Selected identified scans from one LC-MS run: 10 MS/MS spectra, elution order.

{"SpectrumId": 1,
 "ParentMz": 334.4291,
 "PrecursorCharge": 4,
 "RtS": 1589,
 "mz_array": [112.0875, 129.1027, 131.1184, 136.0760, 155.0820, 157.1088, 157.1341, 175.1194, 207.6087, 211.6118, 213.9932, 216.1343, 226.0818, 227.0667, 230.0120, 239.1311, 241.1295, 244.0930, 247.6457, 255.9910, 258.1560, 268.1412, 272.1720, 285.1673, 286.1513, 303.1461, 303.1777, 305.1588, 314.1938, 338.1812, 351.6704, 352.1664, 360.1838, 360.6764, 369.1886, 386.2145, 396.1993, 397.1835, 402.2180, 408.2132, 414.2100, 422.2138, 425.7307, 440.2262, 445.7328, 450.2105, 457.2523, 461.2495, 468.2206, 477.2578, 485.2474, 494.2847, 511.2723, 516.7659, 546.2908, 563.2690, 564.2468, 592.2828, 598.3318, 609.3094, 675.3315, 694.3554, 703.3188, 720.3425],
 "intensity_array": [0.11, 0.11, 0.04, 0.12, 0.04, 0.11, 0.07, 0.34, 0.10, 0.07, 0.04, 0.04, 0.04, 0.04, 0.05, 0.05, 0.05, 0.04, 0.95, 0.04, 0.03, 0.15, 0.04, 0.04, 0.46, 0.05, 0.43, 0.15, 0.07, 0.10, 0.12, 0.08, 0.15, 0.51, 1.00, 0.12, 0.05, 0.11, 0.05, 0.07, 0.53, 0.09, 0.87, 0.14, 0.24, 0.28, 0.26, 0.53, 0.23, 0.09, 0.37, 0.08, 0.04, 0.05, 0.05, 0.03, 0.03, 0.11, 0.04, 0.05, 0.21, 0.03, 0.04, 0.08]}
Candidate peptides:
1) REQALQDYRR [0.99]
Mods: none
From protein: Bridging integrator 3 (BIN3, Q9NQY0)
Fragment ions:
- y1, 175.1194
- y3, 494.2847
- y3²⁺, 247.6457
- y4, 609.3094
- y4²⁺, 305.1588
- y5²⁺, 369.1886
- y6²⁺, 425.7307
- y7²⁺, 461.2495
- b2, 286.1513
- b3, 414.2100
- b3²⁺, 207.6087
- b4, 485.2474
- b5, 598.3318
- y1-H2O, 157.1088
- y2-NH3, 314.1938
- y3-NH3, 477.2578
- y3-NH3²⁺, 239.1311
- y4-NH3, 592.2828
- y5-NH3, 720.3425
- y5-H2O²⁺, 360.1838
- y5-NH3²⁺, 360.6764
- y8-NH3²⁺, 516.7659
- b2-H2O, 268.1412
- b3-H2O, 396.1993
- b3-NH3, 397.1835
- b4-NH3, 468.2206
- a2, 258.1560
- a3, 386.2145
- a4, 457.2523
- int QD, 244.0930
- imm R-NH3, 112.0875
- imm Y, 136.0760

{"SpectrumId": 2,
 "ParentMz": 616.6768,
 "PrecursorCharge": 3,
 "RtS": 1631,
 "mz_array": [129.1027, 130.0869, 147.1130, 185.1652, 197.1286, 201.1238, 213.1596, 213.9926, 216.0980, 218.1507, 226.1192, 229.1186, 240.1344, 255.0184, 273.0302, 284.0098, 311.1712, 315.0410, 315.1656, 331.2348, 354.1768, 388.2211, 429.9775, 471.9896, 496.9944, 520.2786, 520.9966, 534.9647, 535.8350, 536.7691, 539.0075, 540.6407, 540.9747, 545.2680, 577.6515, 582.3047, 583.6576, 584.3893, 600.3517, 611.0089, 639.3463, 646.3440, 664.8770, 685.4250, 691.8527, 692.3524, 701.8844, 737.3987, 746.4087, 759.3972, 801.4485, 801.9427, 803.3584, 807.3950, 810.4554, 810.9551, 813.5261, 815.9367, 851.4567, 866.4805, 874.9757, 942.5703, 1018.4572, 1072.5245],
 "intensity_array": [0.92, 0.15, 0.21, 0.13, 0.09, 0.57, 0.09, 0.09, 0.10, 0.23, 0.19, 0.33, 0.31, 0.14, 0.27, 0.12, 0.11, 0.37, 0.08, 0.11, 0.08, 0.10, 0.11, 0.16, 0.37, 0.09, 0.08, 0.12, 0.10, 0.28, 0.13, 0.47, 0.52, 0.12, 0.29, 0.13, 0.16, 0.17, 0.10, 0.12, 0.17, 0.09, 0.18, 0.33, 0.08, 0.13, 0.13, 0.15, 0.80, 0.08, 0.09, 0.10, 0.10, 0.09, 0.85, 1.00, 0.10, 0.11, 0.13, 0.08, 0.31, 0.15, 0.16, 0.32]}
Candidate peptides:
1) VEKYEEKEKTGPVLAK [0.99]
Mods: none
From protein: Bridging integrator 3 (BIN3, Q9NQY0)
Fragment ions:
- y1, 147.1130
- y2, 218.1507
- y3, 331.2348
- y7, 685.4250
- y8, 813.5261
- y9, 942.5703
- y10²⁺, 535.8350
- y11²⁺, 600.3517
- y12²⁺, 664.8770
- y13²⁺, 746.4087
- y14²⁺, 810.4554
- y14³⁺, 540.6407
- y15²⁺, 874.9757
- y15³⁺, 583.6576
- b2, 229.1186
- b4, 520.2786
- b9²⁺, 582.3047
- b13²⁺, 759.3972
- b14²⁺, 815.9367
- b15²⁺, 851.4567
- y1-H2O, 129.1027
- y1-NH3, 130.0869
- y13-H2O²⁺, 737.3987
- y14-H2O²⁺, 801.4485
- y14-NH3²⁺, 801.9427
- a2, 201.1238
- int VL-CO, 185.1652
- int PV, 197.1286
- int VL, 213.1596
- y14³⁺ isotope, 540.9747
- y14²⁺ isotope, 810.9551

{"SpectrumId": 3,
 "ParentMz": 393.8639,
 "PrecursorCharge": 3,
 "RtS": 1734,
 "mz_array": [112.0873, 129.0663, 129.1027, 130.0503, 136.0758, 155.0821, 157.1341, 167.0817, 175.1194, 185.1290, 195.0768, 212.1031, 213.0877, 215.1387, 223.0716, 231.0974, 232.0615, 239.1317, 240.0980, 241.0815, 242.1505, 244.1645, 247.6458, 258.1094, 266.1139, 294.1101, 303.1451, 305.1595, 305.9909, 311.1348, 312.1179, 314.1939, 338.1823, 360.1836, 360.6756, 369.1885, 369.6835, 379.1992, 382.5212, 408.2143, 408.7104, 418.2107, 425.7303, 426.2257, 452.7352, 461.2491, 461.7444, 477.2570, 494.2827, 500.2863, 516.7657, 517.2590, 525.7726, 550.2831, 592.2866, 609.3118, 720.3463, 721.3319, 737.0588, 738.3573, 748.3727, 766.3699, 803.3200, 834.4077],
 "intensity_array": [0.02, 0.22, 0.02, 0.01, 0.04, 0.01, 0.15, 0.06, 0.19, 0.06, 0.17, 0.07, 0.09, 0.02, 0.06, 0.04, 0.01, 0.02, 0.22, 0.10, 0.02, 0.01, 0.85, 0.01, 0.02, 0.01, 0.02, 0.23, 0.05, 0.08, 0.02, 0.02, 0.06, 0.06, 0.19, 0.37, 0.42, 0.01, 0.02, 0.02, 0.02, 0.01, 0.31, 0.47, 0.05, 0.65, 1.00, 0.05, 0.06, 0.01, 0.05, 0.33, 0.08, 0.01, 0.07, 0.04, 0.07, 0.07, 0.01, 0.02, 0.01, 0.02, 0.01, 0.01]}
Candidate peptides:
1) EQALQ[Deamidated]DYRR [0.99]
Mods: deamidation on Q5
From protein: Bridging integrator 3 (BIN3, Q9NQY0)
Fragment ions:
- y1, 175.1194
- y3, 494.2827
- y3²⁺, 247.6458
- y4, 609.3118
- y4²⁺, 305.1595
- y5, 738.3573
- y5²⁺, 369.6835
- y6²⁺, 426.2257
- y7²⁺, 461.7444
- y8²⁺, 525.7726
- b2, 258.1094
- y2-NH3, 314.1939
- y3-NH3, 477.2570
- y3-NH3²⁺, 239.1317
- y4-NH3, 592.2866
- y5-H2O, 720.3463
- y5-NH3, 721.3319
- y5-H2O²⁺, 360.6756
- y6-NH3, 834.4077
- y7-H2O²⁺, 452.7352
- y8-H2O²⁺, 516.7657
- y8-NH3²⁺, 517.2590
- b2-H2O, 240.0980
- b2-NH3, 241.0815
- b3-H2O, 311.1348
- b3-NH3, 312.1179
- int AL-CO, 157.1341
- int AL, 185.1290
- imm R-NH3, 112.0873
- imm Y, 136.0758

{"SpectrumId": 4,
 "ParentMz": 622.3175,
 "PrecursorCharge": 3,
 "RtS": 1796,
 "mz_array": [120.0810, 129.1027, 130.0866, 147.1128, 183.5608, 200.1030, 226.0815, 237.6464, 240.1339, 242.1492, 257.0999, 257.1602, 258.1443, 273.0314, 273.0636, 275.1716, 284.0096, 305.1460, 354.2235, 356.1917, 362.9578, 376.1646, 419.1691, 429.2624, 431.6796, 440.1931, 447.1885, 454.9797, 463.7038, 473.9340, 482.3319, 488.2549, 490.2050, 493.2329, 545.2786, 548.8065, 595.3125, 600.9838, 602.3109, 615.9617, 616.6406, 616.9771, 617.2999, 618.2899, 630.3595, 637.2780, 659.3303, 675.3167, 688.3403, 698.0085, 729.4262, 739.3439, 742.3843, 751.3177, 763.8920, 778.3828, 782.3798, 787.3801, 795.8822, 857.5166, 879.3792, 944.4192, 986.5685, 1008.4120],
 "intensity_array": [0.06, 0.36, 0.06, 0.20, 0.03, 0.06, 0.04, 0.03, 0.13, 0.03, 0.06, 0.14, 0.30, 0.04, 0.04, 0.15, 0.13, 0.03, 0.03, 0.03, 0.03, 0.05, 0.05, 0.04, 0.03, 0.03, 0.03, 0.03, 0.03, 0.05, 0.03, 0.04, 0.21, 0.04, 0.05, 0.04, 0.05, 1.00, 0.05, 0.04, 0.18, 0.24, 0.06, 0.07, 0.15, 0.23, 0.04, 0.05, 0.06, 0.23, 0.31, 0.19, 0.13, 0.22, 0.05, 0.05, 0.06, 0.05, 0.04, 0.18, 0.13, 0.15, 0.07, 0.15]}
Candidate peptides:
1) RM[Oxidation]DAFNQEKVNQIQK [0.99]
Mods: oxidation on M2
From protein: Bridging integrator 3 (BIN3, Q9NQY0)
Fragment ions:
- y1, 147.1128
- y2, 275.1716
- y5, 630.3595
- y6, 729.4262
- y7, 857.5166
- y7²⁺, 429.2624
- y8, 986.5685
- b3, 419.1691
- b4, 490.2050
- b5, 637.2780
- b6, 751.3177
- b6²⁺, 376.1646
- b7, 879.3792
- b7²⁺, 440.1931
- b8, 1008.4120
- b10²⁺, 618.2899
- b11²⁺, 675.3167
- b12²⁺, 739.3439
- b13²⁺, 795.8822
- y1-H2O, 129.1027
- y1-NH3, 130.0866
- y2-H2O, 257.1602
- y2-NH3, 258.1443
- y9-H2O²⁺, 548.8065
- b7-NH3²⁺, 431.6796
- b8-CH4SO, 944.4192
- b13-NH3²⁺, 787.3801
- precursor-CH4SO³⁺, 600.9838
- precursor-NH3³⁺, 616.6406
- int QI, 242.1492
- int NQI, 356.1917
- imm F, 120.0810
- precursor-NH3³⁺ isotope, 616.9771

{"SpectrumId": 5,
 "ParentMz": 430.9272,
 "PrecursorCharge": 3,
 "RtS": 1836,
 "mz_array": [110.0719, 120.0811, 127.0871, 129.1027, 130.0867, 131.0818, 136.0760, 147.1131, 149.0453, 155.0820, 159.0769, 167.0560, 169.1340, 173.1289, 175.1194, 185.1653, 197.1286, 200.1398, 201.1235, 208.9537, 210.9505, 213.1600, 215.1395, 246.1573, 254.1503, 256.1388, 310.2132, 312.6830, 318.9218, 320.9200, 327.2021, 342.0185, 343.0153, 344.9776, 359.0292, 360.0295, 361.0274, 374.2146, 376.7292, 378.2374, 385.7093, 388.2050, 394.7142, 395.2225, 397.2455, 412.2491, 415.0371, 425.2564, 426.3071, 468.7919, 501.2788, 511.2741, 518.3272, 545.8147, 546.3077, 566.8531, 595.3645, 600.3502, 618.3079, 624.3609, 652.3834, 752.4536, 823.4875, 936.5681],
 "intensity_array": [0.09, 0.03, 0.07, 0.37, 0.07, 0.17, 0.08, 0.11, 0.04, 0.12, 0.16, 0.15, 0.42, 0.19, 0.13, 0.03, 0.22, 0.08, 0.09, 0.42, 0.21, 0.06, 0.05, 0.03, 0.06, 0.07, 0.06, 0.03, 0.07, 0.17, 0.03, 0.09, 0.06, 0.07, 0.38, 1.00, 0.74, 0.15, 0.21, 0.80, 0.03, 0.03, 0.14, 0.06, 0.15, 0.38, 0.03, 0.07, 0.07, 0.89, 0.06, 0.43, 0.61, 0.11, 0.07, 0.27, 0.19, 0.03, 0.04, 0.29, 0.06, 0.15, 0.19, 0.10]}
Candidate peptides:
1) TGPVLAKLHQAR [0.99]
Mods: none
From protein: Bridging integrator 3 (BIN3, Q9NQY0)
Fragment ions:
- y1, 175.1194
- y2, 246.1573
- y3, 374.2146
- y4, 511.2741
- y4²⁺, 256.1388
- y5, 624.3609
- y5²⁺, 312.6830
- y6, 752.4536
- y6²⁺, 376.7292
- y7, 823.4875
- y7²⁺, 412.2491
- y8, 936.5681
- y8²⁺, 468.7919
- y9²⁺, 518.3272
- y10²⁺, 566.8531
- y10³⁺, 378.2374
- y11²⁺, 595.3645
- y11³⁺, 397.2455
- b2, 159.0769
- a2, 131.0818
- precursor-NH3³⁺, 425.2564
- int GPV, 254.1503
- int PVL, 310.2132
- int LAKL, 426.3071
- imm H, 110.0719

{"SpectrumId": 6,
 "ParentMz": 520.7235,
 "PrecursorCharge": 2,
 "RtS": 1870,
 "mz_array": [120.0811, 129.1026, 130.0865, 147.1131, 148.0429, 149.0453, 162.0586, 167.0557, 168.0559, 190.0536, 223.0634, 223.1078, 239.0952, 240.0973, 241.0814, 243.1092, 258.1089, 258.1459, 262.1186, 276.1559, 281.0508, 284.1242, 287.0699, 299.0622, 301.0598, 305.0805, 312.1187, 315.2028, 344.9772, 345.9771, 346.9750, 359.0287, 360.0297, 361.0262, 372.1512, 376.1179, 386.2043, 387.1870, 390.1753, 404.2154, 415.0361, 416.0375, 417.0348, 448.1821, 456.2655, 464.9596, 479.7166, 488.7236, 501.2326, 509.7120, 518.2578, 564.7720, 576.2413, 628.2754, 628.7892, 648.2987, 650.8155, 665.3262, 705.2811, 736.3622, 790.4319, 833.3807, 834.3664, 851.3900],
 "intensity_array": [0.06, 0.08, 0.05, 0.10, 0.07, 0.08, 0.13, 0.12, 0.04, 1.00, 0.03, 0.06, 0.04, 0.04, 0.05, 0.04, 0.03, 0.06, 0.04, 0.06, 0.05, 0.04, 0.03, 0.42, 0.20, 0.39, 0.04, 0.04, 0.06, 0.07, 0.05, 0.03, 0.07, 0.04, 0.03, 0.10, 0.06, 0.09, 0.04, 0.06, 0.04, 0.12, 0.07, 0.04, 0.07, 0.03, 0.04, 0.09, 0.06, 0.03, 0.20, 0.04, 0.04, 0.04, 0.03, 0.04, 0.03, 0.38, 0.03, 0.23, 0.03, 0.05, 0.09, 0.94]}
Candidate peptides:
1) [Acetyl]-M[Oxidation]DAFNQEK [0.99]
Mods: acetylation on the N-terminus and oxidation on M1
From protein: Bridging integrator 3 (BIN3, Q9NQY0)
Fragment ions:
- y1, 147.1131
- y2, 276.1559
- y3, 404.2154
- y4, 518.2578
- y5, 665.3262
- y6, 736.3622
- y7, 851.3900
- b1, 190.0536
- b2, 305.0805
- b3, 376.1179
- y1-H2O, 129.1026
- y1-NH3, 130.0865
- y2-H2O, 258.1459
- y3-H2O, 386.2043
- y3-NH3, 387.1870
- y4-NH3, 501.2326
- y5-NH3, 648.2987
- y7-H2O, 833.3807
- y7-NH3, 834.3664
- b2-CH4SO, 241.0814
- b2-H2O, 287.0699
- b3-CH4SO, 312.1187
- a1, 162.0586
- precursor-CH4SO²⁺, 488.7236
- int QE-H2O, 240.0973
- int NQ, 243.1092
- int QE, 258.1089
- int FN, 262.1186
- int NQE, 372.1512
- int FNQ, 390.1753
- int DAFN, 448.1821
- imm F, 120.0811

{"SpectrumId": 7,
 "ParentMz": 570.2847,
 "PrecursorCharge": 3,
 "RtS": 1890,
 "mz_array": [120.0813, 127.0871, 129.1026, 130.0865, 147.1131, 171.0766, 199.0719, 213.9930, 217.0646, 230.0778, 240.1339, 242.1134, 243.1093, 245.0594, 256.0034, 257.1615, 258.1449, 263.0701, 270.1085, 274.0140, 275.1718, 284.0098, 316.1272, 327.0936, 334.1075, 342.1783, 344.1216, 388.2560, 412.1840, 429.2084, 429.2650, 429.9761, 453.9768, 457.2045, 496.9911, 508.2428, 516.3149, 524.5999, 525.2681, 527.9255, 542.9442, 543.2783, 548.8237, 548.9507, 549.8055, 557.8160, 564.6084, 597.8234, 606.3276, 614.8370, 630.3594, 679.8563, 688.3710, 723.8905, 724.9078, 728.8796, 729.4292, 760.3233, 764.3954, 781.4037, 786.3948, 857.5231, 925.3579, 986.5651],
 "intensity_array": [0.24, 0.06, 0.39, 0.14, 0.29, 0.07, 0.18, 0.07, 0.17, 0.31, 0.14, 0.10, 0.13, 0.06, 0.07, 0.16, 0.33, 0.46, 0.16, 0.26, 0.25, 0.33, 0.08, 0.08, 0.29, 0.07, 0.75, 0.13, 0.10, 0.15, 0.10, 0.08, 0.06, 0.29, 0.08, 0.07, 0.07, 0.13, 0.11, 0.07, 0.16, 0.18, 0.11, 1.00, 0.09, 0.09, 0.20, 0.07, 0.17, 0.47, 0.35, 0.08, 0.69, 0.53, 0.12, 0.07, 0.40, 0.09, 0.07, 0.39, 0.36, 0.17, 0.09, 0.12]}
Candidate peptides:
1) M[Oxidation]DAFNQEKVNQIQK [0.99]
Mods: oxidation on M1
From protein: Bridging integrator 3 (BIN3, Q9NQY0)
Fragment ions:
- y1, 147.1131
- y2, 275.1718
- y3, 388.2560
- y4, 516.3149
- y5, 630.3594
- y6, 729.4292
- y7, 857.5231
- y7²⁺, 429.2650
- y8, 986.5651
- y9²⁺, 557.8160
- y10²⁺, 614.8370
- y11²⁺, 688.3710
- y12²⁺, 723.8905
- y13²⁺, 781.4037
- b2, 263.0701
- b3, 334.1075
- y1-H2O, 129.1026
- y1-NH3, 130.0865
- y2-H2O, 257.1615
- y2-NH3, 258.1449
- y10-NH3²⁺, 606.3276
- y11-NH3²⁺, 679.8563
- b2-CH4SO, 199.0719
- b2-H2O, 245.0594
- b3-CH4SO, 270.1085
- precursor-CH4SO³⁺, 548.9507
- precursor-NH3³⁺, 564.6084
- int NQ, 243.1093
- int VNQ, 342.1783
- imm F, 120.0813

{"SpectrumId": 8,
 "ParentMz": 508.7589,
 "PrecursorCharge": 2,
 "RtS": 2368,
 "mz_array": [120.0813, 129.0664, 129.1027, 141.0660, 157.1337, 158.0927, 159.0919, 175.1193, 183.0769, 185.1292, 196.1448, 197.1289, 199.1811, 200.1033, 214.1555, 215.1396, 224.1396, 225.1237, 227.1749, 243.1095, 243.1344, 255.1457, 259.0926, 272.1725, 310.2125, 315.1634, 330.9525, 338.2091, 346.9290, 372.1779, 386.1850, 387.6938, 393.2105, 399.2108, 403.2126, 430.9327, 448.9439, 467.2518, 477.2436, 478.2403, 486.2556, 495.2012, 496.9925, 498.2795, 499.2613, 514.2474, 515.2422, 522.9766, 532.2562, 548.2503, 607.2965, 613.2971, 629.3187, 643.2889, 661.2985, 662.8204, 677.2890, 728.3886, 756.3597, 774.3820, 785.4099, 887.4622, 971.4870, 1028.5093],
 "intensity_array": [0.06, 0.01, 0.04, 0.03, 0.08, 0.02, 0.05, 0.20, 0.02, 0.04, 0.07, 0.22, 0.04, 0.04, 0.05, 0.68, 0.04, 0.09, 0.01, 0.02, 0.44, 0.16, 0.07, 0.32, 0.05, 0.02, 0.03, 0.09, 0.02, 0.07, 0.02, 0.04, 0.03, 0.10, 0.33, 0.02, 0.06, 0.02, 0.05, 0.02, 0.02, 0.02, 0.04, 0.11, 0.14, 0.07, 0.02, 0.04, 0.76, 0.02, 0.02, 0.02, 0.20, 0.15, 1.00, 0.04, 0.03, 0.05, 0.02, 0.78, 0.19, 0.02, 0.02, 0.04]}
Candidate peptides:
1) Q[Deamidated]LLEEMPR [0.99]
Mods: deamidation on Q1
From protein: Bridging integrator 3 (BIN3, Q9NQY0)
Fragment ions:
- y1, 175.1193
- y2, 272.1725
- y3, 403.2126
- y4, 532.2562
- y5, 661.2985
- y6, 774.3820
- y6²⁺, 387.6938
- y7, 887.4622
- b2, 243.1344
- y1-NH3, 158.0927
- y2-NH3, 255.1457
- y3-NH3, 386.1850
- y4-H2O, 514.2474
- y5-H2O, 643.2889
- b2-H2O, 225.1237
- b3-H2O, 338.2091
- b4-H2O, 467.2518
- a2, 215.1396
- int LL-CO, 199.1811
- int LL, 227.1749
- int EE, 259.0926
- int LEE, 372.1779

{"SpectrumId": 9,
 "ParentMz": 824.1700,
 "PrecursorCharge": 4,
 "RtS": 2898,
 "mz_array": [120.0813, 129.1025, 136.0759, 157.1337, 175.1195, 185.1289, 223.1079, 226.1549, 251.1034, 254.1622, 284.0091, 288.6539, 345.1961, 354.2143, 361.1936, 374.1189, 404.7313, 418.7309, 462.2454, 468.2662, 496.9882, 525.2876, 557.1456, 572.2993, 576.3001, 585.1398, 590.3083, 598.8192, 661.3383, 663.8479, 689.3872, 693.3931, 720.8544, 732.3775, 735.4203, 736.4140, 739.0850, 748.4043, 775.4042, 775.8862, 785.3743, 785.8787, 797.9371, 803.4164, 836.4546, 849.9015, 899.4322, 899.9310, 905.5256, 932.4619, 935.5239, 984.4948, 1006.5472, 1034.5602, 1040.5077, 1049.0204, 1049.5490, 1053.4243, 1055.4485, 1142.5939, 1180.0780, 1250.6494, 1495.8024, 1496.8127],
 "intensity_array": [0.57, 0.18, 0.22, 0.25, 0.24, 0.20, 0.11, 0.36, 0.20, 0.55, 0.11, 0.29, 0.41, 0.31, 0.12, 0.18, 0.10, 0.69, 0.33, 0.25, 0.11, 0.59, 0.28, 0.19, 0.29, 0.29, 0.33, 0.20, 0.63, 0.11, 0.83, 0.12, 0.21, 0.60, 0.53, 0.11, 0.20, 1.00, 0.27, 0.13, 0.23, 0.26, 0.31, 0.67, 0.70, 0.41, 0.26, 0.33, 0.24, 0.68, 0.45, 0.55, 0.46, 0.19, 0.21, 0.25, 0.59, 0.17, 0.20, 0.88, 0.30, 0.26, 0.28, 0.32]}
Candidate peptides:
1) RPHNAIFVNFEDEEVPKQPLEAAAQTWR with an M+1 precursor [0.90]
Mods: none
From protein: General transcription factor 3C polypeptide 5 (GTF3C5, Q9Y5Q8)
Fragment ions:
- y1, 175.1195
- y2, 361.1936
- y3, 462.2454
- y4, 590.3083
- y5, 661.3383
- y6, 732.3775
- y7, 803.4164
- y8, 932.4619
- y10, 1142.5939
- y13, 1495.8024
- y13²⁺, 748.4043
- y14²⁺, 797.9371
- y17²⁺, 984.4948
- y18²⁺, 1049.0204
- b2, 254.1622
- b5, 576.3001
- b5²⁺, 288.6539
- b6, 689.3872
- b6²⁺, 345.1961
- b7, 836.4546
- b7²⁺, 418.7309
- b8, 935.5239
- b8²⁺, 468.2662
- b9, 1049.5490
- b9²⁺, 525.2876
- b10²⁺, 598.8192
- b12²⁺, 720.8544
- b13²⁺, 785.3743
- b14²⁺, 849.9015
- b15²⁺, 899.4322
- y4-H2O, 572.2993
- y18-NH3²⁺, 1040.5077
- int AI-CO, 157.1337
- int AI, 185.1289
- int PK, 226.1549
- int PKQ, 354.2143
- int EDE, 374.1189
- int PKQPLE, 693.3931
- imm F, 120.0813
- b13²⁺ isotope, 785.8787
- b15²⁺ isotope, 899.9310
- y13 isotope, 1496.8127

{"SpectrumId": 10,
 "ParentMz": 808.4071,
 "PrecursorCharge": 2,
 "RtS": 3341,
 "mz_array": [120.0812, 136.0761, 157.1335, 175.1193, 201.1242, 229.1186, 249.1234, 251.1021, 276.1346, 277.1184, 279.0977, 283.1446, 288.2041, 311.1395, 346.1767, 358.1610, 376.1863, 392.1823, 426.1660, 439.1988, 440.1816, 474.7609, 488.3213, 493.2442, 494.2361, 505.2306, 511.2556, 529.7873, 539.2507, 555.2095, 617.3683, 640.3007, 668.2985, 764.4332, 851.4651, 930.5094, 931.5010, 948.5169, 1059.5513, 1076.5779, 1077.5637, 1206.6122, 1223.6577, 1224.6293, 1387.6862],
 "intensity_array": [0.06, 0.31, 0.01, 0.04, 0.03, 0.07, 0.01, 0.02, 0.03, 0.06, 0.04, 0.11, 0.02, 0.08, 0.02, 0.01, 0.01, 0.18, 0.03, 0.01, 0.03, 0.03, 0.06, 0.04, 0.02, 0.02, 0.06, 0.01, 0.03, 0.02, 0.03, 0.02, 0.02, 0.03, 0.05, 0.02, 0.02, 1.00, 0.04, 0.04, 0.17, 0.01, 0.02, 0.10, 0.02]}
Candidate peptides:
1) LDYFQ[Deamidated]PSFESLIR [0.99]
Mods: deamidation on Q5
From protein: Bridging integrator 3 (BIN3, Q9NQY0)
Fragment ions:
- y1, 175.1193
- y2, 288.2041
- y4, 488.3213
- y5, 617.3683
- y6, 764.4332
- y7, 851.4651
- y8, 948.5169
- y8²⁺, 474.7609
- y9, 1077.5637
- y10, 1224.6293
- y11, 1387.6862
- b2, 229.1186
- b3, 392.1823
- b4, 539.2507
- b5, 668.2985
- y8-H2O, 930.5094
- y9-H2O, 1059.5513
- y10-H2O, 1206.6122
- a2, 201.1242
- a4, 511.2556
- a5, 640.3007
- int FQ[Deamidated]-CO, 249.1234
- int DY-CO, 251.1021
- int FQ[Deamidated], 277.1184
- int DY, 279.0977
- int YF-CO, 283.1446
- int YF, 311.1395
- int DYF, 426.1660
- int YFQ[Deamidated], 440.1816
- int DYFQ[Deamidated], 555.2095
- imm F, 120.0812
- imm Y, 136.0761

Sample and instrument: In terms of species, the sample is from Homo sapiens. enzyme=trypsin. Fragmentation used: HCD.